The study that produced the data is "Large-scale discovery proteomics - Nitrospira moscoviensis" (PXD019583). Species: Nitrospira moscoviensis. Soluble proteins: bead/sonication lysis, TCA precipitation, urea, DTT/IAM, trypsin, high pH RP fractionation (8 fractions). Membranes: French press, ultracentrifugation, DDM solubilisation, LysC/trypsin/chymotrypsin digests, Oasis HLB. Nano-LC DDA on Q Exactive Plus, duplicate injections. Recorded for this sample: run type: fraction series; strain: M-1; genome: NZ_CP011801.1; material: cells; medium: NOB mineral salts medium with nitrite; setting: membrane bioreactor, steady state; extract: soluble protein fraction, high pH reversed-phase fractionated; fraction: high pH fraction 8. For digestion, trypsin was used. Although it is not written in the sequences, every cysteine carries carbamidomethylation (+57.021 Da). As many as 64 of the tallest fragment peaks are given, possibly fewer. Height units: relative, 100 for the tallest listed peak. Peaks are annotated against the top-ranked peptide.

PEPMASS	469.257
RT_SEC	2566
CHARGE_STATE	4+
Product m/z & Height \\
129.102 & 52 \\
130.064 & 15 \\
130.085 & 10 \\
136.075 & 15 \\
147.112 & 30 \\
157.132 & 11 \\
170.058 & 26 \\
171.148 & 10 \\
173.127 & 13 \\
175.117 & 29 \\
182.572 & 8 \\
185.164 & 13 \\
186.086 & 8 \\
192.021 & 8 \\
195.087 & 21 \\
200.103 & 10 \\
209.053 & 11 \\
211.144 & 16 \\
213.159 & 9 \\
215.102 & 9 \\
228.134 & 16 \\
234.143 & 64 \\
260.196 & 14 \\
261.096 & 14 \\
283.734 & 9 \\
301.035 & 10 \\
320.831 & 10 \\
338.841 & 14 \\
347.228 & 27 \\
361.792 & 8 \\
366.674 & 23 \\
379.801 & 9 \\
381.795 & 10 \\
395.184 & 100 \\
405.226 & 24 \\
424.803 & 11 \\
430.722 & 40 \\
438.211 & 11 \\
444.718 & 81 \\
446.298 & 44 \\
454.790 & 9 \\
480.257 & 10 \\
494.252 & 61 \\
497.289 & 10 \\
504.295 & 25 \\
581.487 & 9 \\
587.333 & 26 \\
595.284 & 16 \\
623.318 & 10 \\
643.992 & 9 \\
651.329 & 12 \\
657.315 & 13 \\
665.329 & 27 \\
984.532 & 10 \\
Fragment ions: 147.112 is y1 +K; 234.143 is y2 +S; 347.228 is y3 +I; 446.298 is y4 +V; 195.087 is b2 +HG; 595.284 is b6; 366.674 is b7++ +H; 395.184 is b8++ +G; 444.718 is b9++ +V; 494.252 is b10++ +V; 665.329 is b13++ +LND; 129.102 is y1-H2O; 130.085 is y1-NH3; 185.164 is VL-CO internal; 213.159 is VL internal; 215.102 is DV internal; 228.134 is LN internal
Proposed sequence: HGETVAHGVVLNDVVISK, probability 99%
Modifications: none
Species: Nitrospira moscoviensis
Residues the ladder does not order: H1-G2, E3-A6, L11-D13